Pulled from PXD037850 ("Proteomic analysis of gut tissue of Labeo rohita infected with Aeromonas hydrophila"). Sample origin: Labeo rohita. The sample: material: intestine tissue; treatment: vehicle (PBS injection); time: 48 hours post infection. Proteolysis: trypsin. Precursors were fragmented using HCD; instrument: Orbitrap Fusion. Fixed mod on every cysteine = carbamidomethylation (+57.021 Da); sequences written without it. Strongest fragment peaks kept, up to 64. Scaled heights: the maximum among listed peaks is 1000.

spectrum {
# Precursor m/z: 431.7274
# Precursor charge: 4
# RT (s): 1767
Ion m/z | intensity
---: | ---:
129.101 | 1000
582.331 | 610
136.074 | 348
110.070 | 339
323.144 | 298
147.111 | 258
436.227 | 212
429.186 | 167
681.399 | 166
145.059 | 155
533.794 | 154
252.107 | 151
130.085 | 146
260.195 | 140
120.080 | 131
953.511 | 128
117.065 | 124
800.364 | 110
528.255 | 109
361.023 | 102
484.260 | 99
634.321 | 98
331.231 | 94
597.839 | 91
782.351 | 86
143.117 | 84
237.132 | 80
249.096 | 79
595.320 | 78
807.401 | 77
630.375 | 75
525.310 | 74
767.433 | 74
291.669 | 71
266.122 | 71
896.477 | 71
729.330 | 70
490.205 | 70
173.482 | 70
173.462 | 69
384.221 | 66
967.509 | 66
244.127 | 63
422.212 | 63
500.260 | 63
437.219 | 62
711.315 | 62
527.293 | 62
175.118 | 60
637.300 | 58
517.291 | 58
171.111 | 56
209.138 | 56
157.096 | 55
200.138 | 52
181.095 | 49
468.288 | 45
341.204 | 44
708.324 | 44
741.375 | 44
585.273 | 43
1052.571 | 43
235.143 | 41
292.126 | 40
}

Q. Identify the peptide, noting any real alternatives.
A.
* SGVYQHVGGSAVGGHAIK (near certain, 99%)

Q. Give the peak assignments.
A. [(110.070, "immonium H"), (117.065, "a_2"), (129.101, "y_1-18"), (130.085, "y_1-17"), (136.074, "immonium Y"), (145.059, "b_2"), (147.111, "y_1"), (244.127, "b_3"), (252.107, "int. GGH"), (260.195, "y_2"), (266.122, "int. GHA"), (291.669, "y_6^2+"), (323.144, "int. GGHA"), (331.231, "y_3"), (341.204, "y_7^2+"), (422.212, "int. QHVG"), (429.186, "int. YQH"), (468.288, "y_4"), (525.310, "y_5"), (528.255, "int. VYQH"), (582.331, "y_6"), (595.320, "y_13^2+"), (681.399, "y_7"), (953.511, "y_11"), (1052.571, "y_12")]

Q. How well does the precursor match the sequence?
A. The theoretical value, m/z 431.7273, yields a relative error of +0.2 ppm.

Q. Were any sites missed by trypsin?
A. Zero.